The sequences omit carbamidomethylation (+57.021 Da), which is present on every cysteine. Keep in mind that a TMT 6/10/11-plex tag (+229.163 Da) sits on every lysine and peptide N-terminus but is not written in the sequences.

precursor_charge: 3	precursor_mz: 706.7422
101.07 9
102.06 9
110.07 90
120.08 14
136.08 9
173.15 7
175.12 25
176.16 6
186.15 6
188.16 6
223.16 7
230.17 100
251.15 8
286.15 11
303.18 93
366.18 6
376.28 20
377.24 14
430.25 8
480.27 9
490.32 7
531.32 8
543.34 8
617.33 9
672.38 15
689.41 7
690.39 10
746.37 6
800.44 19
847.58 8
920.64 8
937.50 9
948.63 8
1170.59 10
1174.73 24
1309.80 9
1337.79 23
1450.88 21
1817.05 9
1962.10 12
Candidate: FIKTPEYLHIDQR
Chance of being right: 99%
Runners-up: none
Modifications: only the fixed ones
Calculated monoisotopic mass: 2117.2039 Da
Error: +0.4 ppm
Intensity explained: 75%
Bonds covered: 9 of 12
Source protein: GTP-binding protein 1 (GTPBP1, O00178)
Taxon: Homo sapiens
Stretches of unproven order: P5-E6, H9-D11
Annotation: imm Q 101.07, imm E 102.06, imm H 110.07, imm F 120.08, imm Y 136.08, y1 175.12, internal-LH-CO 223.16, whole tag 230.17, internal-LH 251.15, y2-NH3 286.15, y2 303.18, internal-HID 366.18, b1 377.24, b2 490.32, b3 847.58, a4 920.64, b4 948.63, y9 1170.59, b6 1174.73, a7 1309.80, b7 1337.79, b8 1450.88

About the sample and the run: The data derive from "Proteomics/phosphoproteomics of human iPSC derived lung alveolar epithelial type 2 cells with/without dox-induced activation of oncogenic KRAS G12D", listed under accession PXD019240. The sample was sourced from Homo sapiens. Sample details: strain: iPSC line with NKX2-1 GFP and SFTPC tdTomato reporters; material: iPSC-derived alveolar epithelial type 2 cells; genotype: doxycycline-inducible KRAS G12D in AAVS1; extract: whole proteome; tmt mix: doxycycline vs vehicle. Peptides were produced with trypsin as the protease. Tandem mass spectra were obtained on Q Exactive HF-X. The peak lists were processed by MaxQuant, which moves fragments of known charge to their 1+ m/z.